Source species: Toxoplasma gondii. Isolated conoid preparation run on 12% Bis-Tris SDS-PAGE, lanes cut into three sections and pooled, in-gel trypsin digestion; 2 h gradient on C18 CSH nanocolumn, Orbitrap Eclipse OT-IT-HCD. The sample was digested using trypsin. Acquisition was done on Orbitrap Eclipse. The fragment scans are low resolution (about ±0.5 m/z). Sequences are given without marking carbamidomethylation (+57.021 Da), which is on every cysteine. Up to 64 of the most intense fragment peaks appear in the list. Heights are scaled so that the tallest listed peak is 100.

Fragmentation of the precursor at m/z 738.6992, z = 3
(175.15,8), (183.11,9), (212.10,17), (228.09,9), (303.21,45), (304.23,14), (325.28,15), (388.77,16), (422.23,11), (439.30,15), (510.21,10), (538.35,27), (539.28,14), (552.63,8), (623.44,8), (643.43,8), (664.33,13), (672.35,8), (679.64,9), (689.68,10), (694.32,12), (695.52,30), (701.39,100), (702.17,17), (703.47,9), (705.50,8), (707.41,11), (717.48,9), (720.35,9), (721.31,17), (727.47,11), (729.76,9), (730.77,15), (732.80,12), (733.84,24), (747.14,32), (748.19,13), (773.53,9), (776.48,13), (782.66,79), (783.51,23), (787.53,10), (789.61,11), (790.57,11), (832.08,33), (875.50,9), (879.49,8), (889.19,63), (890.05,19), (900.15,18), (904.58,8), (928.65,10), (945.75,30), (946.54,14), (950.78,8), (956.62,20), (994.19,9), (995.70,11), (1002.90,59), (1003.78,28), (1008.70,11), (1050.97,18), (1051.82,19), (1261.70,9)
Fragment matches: 175.15 y1 +R, 303.21 y2 +Q, 776.48 y6, 388.77 y6²⁺, 538.35 y9²⁺ +ALD, 703.47 y12²⁺ +QSD, 747.14 y13²⁺ +S, 782.66 y14²⁺ +A, 832.08 y15²⁺ +V, 889.19 y16²⁺ +N, 945.75 y17²⁺ +L, 1002.90 y18²⁺ +N, 1050.97 y19²⁺ +P, 701.39 y19³⁺, 325.28 b3 +IPN, 720.35 b14²⁺, 956.62 b18²⁺, 672.35 y5-NH3, 705.50 b7-NH3, 183.11 a2, 623.44 a6, 732.80 parent-H2O³⁺
Rank 1: IPNLNVASQSDALDSRDDQR (near certain, 99%)
Elemental formula: C89H148N30O36
Backbone bonds with an ion: 12 of 19
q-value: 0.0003
Protein's organism: Toxoplasma gondii
Observed mass: 2213.076 Da
Order not fixed by the main ion series: Q9-D11, A12-D14, S15-D18